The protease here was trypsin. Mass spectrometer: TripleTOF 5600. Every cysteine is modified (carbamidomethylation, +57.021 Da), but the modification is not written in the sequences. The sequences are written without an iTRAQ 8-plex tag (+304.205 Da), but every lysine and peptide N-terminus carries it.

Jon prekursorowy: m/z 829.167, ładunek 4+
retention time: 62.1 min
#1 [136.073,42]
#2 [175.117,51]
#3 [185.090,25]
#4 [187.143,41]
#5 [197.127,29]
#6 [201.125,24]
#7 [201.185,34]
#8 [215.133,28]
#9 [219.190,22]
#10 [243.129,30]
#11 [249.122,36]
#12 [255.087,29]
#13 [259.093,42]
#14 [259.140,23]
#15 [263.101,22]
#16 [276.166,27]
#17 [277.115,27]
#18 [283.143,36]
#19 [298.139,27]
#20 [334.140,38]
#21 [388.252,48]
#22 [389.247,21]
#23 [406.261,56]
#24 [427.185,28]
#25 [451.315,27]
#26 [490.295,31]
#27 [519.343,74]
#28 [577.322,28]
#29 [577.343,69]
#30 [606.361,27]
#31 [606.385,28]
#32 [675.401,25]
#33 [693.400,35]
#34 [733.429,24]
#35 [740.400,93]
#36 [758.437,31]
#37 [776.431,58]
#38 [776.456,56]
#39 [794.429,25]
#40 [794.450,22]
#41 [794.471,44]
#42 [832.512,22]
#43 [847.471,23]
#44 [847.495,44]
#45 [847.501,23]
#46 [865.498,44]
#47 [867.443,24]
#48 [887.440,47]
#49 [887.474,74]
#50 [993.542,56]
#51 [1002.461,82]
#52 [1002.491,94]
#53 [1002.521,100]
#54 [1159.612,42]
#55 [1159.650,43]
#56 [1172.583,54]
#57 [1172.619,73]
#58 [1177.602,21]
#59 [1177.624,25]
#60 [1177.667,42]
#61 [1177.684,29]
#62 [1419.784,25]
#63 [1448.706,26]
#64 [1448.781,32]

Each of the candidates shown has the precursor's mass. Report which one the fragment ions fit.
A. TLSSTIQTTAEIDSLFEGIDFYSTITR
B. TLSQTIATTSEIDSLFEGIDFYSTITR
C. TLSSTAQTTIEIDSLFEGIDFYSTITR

C, peptide TLSSTAQTTIEIDSLFEGIDFYSTITR.

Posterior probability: 99%
Annotated peaks: 136.073 = imm Y, 175.117 = y1, 201.125 = internal LS, 259.140 = y2-NH3, 263.101 = internal DF, 276.166 = y2, 334.140 = internal FEG, 389.247 = y3, 406.261 = b1, 490.295 = y4, 519.343 = b2, 577.322 = y5, 606.385 = b3, 675.401 = b4-H2O, 693.400 = b4, 740.400 = y6, 776.456 = b5-H2O, 794.450 = b5, 847.471 = b6-H2O, 865.498 = b6, 887.474 = y7, 993.542 = b7, 1002.491 = y8, 1172.583 = y10, 1177.624 = b9-H2O, 1419.784 = b11-H2O, 1448.706 = y12